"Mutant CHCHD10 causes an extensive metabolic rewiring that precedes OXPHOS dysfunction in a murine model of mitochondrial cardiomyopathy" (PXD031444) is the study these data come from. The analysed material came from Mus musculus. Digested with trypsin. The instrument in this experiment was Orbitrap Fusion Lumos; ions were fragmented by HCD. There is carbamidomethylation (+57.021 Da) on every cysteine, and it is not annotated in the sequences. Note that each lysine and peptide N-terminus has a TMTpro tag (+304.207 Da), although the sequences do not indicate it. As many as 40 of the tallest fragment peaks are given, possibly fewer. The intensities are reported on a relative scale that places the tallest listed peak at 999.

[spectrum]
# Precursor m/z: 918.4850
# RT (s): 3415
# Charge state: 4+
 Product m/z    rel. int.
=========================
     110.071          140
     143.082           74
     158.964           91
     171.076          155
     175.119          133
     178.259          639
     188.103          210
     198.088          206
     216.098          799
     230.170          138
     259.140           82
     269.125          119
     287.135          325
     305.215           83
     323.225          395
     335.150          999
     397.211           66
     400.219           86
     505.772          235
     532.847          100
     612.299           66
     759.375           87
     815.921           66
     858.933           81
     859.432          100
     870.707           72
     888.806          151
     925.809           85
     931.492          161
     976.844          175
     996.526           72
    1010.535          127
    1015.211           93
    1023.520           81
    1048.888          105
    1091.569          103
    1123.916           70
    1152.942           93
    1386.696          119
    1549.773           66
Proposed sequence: NTALETLHQNSITQVSIYEVDKQDCR [60%]
Matched peaks:
* 110.071 = imm. H
* 175.119 = y1
* 305.215 = tag ion
* 335.150 = y2
* 505.772 = y5 2+
* 858.933 = y11 2+
* 859.432 = y11 2+ iso1
* 1010.535 = y5